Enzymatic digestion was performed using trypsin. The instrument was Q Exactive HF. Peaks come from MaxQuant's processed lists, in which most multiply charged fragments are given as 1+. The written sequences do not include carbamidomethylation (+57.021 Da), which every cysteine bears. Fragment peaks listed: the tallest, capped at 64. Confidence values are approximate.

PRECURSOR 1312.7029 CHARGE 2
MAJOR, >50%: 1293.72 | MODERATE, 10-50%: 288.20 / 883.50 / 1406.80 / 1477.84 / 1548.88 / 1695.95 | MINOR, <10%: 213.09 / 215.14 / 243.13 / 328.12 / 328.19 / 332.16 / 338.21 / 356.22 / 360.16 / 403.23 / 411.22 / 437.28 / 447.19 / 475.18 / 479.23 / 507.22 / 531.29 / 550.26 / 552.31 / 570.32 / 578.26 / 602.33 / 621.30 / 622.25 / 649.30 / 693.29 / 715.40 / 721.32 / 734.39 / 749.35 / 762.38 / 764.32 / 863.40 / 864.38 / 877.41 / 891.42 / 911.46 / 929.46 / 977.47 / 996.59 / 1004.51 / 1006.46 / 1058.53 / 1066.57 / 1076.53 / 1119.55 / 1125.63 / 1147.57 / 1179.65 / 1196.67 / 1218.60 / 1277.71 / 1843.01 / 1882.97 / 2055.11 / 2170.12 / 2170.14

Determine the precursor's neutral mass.
2623.391 Da, i.e. (m/z − 1.00728) × 2.

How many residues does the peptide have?
Its length is 25 residues.

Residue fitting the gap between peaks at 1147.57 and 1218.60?
Delta = 71.03; match: alanine (A) (residue mass 71.04).

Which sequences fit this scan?
ELLVDPDFFAALPAELPALAGADLR (confidence 99%)

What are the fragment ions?
288.20: y2; 403.23: y3; 531.29: y5; 602.33: y6; 883.50: y9; 996.59: y10; 1125.63: y11; 1196.67: y12; 1293.72: y13; 1406.80: y14; 1477.84: y15; 1548.88: y16; 1695.95: y17; 1843.01: y18; 2055.11: y20; 2170.12: y21; 243.13: b2; 356.22: b3; 570.32: b5; 929.46: b8; 1076.53: b9; 1147.57: b10; 1218.60: b11; 1179.65: y12-17; 338.21: b3-18; 437.28: b4-18; 552.31: b5-18; 911.46: b8-18; 1058.53: b9-18; 215.14: a2; 213.09: internal DP; 328.12: internal DPD; 328.19: internal LVD; 360.16: internal PDF; 411.22: internal LPAE; 475.18: internal DPDF; 507.22: internal PDFF; 578.26: internal PDFFA; 649.30: internal PDFFAA

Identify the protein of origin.
Tyrocidine synthase 3 (tycC3, A0ABY3YY77), residues 660 to 684.